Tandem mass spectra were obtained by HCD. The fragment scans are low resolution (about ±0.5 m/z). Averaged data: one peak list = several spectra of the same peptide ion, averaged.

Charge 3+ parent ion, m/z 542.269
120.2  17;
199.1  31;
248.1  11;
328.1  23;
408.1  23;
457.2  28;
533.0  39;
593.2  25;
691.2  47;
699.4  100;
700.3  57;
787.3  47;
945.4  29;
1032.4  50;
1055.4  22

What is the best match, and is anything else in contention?
1) NILDHSSASENNVPK: 0.99

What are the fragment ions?
699.4 y13++, 700.3 y6, 1032.4 y10, 691.2 b13++, 787.3 y7, 945.4 y9, 457.2 y4, 593.2 b5